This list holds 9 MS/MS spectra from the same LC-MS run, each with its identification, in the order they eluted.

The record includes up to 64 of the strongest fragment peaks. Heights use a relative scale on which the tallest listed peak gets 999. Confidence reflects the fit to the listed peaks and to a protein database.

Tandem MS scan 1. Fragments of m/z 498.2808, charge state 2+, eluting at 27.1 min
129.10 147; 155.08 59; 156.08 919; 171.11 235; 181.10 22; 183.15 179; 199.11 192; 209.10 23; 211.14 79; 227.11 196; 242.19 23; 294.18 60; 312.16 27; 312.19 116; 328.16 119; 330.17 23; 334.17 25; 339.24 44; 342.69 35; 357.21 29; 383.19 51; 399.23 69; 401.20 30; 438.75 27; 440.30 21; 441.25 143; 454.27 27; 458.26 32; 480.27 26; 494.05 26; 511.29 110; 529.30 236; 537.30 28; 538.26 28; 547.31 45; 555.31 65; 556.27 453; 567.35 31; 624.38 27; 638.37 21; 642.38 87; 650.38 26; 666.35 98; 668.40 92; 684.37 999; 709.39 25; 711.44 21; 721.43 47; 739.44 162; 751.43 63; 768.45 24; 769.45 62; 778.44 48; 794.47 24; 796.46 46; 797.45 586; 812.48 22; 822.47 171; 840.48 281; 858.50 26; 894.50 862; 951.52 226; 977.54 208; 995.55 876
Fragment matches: 156.08 [y1 +H] | 227.11 [y2 +A] | 328.16 [y3 +T] | 441.25 [y4 +L] | 556.27 [y5 +D] | 684.37 [y6 +K] | 342.69 [y6++] | 797.45 [y7 +I] | 399.23 [y7++] | 894.50 [y8 +P] | 199.11 [b2 +TP] | 312.19 [b3 +I] | 555.31 [b5 +KD] | 668.40 [b6 +L] | 769.45 [b7 +T] | 840.48 [b8 +A] | 209.10 [y2-H2O] | 538.26 [y5-H2O] | 666.35 [y6-H2O] | 334.17 [y6-NH3++] | 438.75 [y8-H2O++] | 181.10 [b2-H2O] | 294.18 [b3-H2O] | 537.30 [b5-H2O] | 650.38 [b6-H2O] | 751.43 [b7-H2O] | 822.47 [b8-H2O] | 171.11 [a2] | 995.55 [precursor] | 183.15 [PI-CO internal] | 211.14 [PI internal] | 242.19 [IK internal] | 312.16 [DLT-H2O internal] | 330.17 [DLT internal] | 339.24 [PIK internal] | 357.21 [IKD internal] | 401.20 [DLTA internal] | 454.27 [PIKD internal] | 458.26 [KDLT internal] | 567.35 [PIKDL internal]
Putative peptide: TPIKDLTAH 99%
Precursor error: +2.3 ppm | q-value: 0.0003 | Residues the ladder does not order: none

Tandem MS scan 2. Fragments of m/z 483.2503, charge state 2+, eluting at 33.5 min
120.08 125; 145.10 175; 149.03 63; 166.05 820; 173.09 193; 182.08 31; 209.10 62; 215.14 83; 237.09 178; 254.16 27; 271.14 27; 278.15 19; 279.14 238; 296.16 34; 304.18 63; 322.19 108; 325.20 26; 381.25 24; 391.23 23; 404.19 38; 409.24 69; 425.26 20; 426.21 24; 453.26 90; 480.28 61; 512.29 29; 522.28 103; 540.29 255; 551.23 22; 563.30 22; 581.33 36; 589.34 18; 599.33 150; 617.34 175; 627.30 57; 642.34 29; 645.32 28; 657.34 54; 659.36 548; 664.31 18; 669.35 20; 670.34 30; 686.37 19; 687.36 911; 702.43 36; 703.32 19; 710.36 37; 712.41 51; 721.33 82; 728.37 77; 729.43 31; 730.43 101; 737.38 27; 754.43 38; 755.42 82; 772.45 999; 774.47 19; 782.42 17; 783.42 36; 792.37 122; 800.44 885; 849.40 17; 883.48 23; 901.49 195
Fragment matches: 166.05 [y1 +M(+15.99)] | 279.14 [y2 +L] | 426.21 [y3 +F] | 254.16 [b2 +RP] | 325.20 [b3 +A] | 453.26 [b4 +Q] | 540.29 [b5 +S] | 687.36 [b6 +F] | 800.44 [b7 +L] | 215.14 [y2-CH4SO] | 522.28 [b5-H2O] | 669.35 [b6-H2O] | 783.42 [b7-NH3] | 425.26 [a4] | 512.29 [a5] | 659.36 [a6] | 772.45 [a7]
Putative peptide: RPAQSFLM(+15.99) 99%
Precursor error: +6.2 ppm | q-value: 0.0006 | Residues the ladder does not order: R1-P2
Apparently also in the isolation window: TAAGLM(+15.99)HTF (2+, m/z 482.73): 173.09 [b2] | 404.19 [y3] | 551.23 [y4] | 664.31 [y5] | 721.33 [y6] | 792.37 [y7]

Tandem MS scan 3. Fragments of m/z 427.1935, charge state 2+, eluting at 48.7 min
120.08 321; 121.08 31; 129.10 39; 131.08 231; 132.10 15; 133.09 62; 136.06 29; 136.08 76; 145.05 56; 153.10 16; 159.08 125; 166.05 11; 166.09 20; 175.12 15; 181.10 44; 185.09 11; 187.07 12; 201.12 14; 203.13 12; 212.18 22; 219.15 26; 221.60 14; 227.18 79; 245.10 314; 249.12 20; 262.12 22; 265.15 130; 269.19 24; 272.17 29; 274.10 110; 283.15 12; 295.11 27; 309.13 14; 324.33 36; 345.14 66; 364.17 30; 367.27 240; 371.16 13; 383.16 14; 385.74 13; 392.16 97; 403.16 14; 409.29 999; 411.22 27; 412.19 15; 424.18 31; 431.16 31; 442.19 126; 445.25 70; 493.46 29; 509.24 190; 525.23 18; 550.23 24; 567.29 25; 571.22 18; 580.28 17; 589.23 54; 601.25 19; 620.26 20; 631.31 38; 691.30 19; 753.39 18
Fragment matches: 265.15 [y2 +FV] | 412.19 [y3 +M(+15.99)] | 509.24 [y4 +P] | 580.28 [y5 +A] | 159.08 [b2 +SA] | 274.10 [b3 +D] | 345.14 [b4 +A] | 442.19 [b5 +P] | 589.23 [b6 +M(+15.99)] | 445.25 [y4-CH4SO] | 631.31 [y6-CH4SO] | 424.18 [b5-H2O] | 571.22 [b6-H2O] | 131.08 [a2] | 392.16 [PM(+15.99)F internal] | 431.16 [DAPM(+15.99) internal]
Putative peptide: SADAPM(+15.99)FV 98%
Precursor error: +4.3 ppm | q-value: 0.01 | Residues the ladder does not order: S1-A2, F7-V8

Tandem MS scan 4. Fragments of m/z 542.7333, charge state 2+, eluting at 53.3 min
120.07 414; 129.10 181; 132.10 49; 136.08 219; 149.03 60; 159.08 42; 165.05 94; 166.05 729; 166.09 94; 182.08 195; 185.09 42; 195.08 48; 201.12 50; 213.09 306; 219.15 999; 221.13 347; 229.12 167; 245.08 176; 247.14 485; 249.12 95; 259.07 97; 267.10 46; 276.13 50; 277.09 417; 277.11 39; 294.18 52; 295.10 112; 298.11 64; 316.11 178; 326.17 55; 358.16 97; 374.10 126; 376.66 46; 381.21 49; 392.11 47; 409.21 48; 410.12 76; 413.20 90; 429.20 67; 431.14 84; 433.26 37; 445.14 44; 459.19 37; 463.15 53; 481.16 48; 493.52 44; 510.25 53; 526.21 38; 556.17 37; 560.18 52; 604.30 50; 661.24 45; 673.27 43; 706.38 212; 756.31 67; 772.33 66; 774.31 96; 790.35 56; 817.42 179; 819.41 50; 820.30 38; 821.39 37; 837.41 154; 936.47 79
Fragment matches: 166.05 [y1 +M(+15.99)] | 295.10 [y2 +E] | 410.12 [y3 +D] | 481.16 [y4 +A] | 247.14 [b2 +FV] | 604.30 [b5 +LDE] | 790.35 [b7 +AD] | 277.09 [y2-H2O] | 392.11 [y3-H2O] | 463.15 [y4-H2O] | 661.24 [y6-CH4SO] | 774.31 [y7-CH4SO] | 820.30 [y7-H2O] | 219.15 [a2] | 298.11 [DEA-H2O internal] | 316.11 [DEA internal] | 358.16 [LDE internal] | 429.20 [LDEA internal] | 431.14 [DEAD internal]
Putative peptide: FVLDEADEM(+15.99) 99%
Precursor error: +8.3 ppm | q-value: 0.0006 | Residues the ladder does not order: F1-V2, L3-E5

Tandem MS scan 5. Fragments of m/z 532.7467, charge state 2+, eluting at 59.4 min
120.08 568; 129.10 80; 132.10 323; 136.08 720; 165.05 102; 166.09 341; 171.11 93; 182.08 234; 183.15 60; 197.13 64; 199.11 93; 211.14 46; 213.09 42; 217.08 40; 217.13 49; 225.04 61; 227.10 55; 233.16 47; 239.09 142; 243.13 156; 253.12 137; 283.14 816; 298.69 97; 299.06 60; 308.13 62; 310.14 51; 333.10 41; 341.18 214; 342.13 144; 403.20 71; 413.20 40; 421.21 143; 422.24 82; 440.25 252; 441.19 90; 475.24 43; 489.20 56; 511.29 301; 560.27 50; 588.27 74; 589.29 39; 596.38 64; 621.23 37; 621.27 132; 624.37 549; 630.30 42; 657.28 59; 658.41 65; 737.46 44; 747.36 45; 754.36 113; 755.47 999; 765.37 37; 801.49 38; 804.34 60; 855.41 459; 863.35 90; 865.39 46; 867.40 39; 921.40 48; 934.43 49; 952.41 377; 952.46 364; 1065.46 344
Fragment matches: 132.10 [y1 +L] | 489.20 [b4] | 588.27 [b5 +V] | 804.34 [b7 +SE] | 243.13 [y2-H2O] | 657.28 [b6-H2O] | 217.13 [a2] | 560.27 [a5]
Putative peptide: FPEDVSEEL 90%
Precursor error: +7.4 ppm | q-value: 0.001 | Residues the ladder does not order: F1-D4, S6-E7

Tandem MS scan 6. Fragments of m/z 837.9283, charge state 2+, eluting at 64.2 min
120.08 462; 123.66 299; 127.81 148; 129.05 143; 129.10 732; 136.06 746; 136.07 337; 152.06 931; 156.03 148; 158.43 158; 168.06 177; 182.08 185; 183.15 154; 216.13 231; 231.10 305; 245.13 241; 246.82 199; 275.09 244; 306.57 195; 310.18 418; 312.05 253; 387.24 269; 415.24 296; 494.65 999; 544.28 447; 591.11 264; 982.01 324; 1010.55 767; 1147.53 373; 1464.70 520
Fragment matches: 182.08 [y1 +Y] | 310.18 [y2 +K] | 544.28 [y4 +FS] | 1147.53 [y10] | 1464.70 [y13 +FGI] | 415.24 [b4] | 183.15 [a2] | 387.24 [a4] | 120.08 [imm F] | 136.07 [imm Y]
Putative peptide: IPFGITSNSDVFSKY 90%
Precursor error: +7.1 ppm | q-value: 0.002 | Residues the ladder does not order: I1-P2, F3-G4, T6-V11, F12-S13

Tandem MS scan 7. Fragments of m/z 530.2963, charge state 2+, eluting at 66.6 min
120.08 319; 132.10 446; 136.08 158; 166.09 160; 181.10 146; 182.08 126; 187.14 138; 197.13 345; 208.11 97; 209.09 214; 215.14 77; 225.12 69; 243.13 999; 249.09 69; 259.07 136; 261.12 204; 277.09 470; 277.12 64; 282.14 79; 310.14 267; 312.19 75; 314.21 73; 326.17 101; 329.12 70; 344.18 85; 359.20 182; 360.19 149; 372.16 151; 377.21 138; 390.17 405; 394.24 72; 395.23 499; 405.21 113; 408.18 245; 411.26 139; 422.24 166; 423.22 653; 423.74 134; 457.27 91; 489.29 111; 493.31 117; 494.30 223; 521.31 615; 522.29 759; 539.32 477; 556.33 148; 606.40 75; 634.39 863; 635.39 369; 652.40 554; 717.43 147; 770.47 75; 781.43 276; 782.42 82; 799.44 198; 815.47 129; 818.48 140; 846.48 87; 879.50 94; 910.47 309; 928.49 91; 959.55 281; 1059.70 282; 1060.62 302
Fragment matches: 132.10 [y1 +L] | 408.18 [y3 +M(+15.99)E] | 539.32 [b5] | 652.40 [b6 +I] | 799.44 [b7 +M(+15.99)] | 928.49 [b8 +E] | 243.13 [y2-H2O] | 344.18 [y3-CH4SO] | 390.17 [y3-H2O] | 457.27 [y4-CH4SO] | 770.47 [y7-CH4SO] | 208.11 [b2-H2O] | 209.09 [b2-NH3] | 310.14 [b3-NH3] | 422.24 [b4-H2O] | 423.22 [b4-NH3] | 521.31 [b5-H2O] | 522.29 [b5-NH3] | 634.39 [b6-H2O] | 781.43 [b7-H2O] | 782.42 [b7-NH3] | 910.47 [b8-H2O] | 187.14 [TL-CO internal] | 197.13 [TL-H2O internal] | 215.14 [TL internal] | 249.09 [M(+15.99)E-CO internal] | 259.07 [M(+15.99)E-H2O internal] | 261.12 [IM(+15.99) internal] | 277.09 [M(+15.99)E internal] | 312.19 [PTL internal] | 314.21 [TLV internal] | 360.19 [VIM(+15.99) internal] | 411.26 [PTLV internal]
Putative peptide: QPTLVIM(+15.99)EL 90%
Precursor error: +9.3 ppm | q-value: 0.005 | Residues the ladder does not order: Q1-V5

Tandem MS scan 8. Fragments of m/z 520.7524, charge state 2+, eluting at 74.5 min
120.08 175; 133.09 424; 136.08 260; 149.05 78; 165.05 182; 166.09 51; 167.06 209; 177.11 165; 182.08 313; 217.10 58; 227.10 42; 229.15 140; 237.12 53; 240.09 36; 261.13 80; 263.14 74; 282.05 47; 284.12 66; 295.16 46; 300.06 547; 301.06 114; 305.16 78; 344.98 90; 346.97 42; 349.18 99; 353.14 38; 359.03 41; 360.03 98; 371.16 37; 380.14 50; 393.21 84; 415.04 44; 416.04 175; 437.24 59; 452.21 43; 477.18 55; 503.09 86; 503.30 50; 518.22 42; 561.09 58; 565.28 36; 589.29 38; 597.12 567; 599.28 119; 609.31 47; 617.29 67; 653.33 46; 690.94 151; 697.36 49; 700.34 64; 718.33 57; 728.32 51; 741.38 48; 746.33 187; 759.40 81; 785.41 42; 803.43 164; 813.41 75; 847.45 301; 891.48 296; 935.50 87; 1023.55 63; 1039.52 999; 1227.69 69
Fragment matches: 182.08 [y1 +Y] | 295.16 [y2 +L] | 518.22 [b5] | 617.29 [b6 +V] | 746.33 [b7 +E] | 599.28 [b6-H2O] | 728.32 [b7-H2O] | 589.29 [a6] | 718.33 [a7] | 136.08 [imm Y]
Putative peptide: FPEGSVELY 90%
Precursor error: +3.9 ppm | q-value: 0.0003 | Residues the ladder does not order: F1-S5

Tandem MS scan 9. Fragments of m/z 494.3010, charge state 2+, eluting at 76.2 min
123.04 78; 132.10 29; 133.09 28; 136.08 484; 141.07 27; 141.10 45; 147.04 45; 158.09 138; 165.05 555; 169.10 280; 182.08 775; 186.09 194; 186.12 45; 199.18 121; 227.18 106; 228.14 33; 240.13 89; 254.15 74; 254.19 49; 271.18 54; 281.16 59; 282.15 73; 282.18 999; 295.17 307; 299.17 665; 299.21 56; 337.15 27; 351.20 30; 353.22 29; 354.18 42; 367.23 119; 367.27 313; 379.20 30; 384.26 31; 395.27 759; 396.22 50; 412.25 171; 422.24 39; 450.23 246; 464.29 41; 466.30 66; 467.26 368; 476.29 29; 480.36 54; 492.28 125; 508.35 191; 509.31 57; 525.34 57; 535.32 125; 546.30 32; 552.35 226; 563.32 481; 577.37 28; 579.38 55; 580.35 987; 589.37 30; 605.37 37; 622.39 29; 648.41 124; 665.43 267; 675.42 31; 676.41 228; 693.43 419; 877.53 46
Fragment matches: 182.08 [y1 +Y] | 295.17 [y2 +I] | 186.09 [b2 +NA] | 299.17 [b3 +L] | 396.22 [b4 +P] | 467.26 [b5 +A] | 580.35 [b6 +L] | 693.43 [b7 +L] | 281.16 [b3-H2O] | 282.15 [b3-NH3] | 379.20 [b4-NH3] | 450.23 [b5-NH3] | 563.32 [b6-NH3] | 675.42 [b7-H2O] | 676.41 [b7-NH3] | 158.09 [a2] | 271.18 [a3] | 552.35 [a6] | 665.43 [a7] | 141.10 [PA-CO internal] | 169.10 [PA internal] | 199.18 [LL-CO internal] | 227.18 [LL internal] | 282.18 [ALP internal] | 353.22 [ALPA internal] | 395.27 [LPAL internal] | 508.35 [PALLI internal] | 136.08 [imm Y]
Putative peptide: NALPALLIY 99%
Precursor error: +7.5 ppm | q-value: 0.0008 | Residues the ladder does not order: N1-A2

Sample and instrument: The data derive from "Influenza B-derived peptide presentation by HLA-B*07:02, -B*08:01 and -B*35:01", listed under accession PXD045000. The sample material stems from Homo sapiens. The study identifies influenza B virus peptides presented by HLA-B*07:02, -B*08:01 and -B*35:01, using C1R B-lymphoblastoid cells transfected with each allele, infected with influenza B or left uninfected, and profiling HLA class I immunopeptidomes. This deposit holds the uninfected C1R.B*07:02 and C1R.B*35:01 samples, each split into 9 peptide fraction pools. Conditions of this sample: strain: C1R.B*35:01; material: B-lymphoblastoid cells; genotype: transfected with HLA-B*35:01; treatment: uninfected; extract: HLA class I peptides immunopurified with W6/32 antibody; fraction: pool 1. Note that the peptides were measured with no protease digestion. Mass spectrometer: Q Exactive.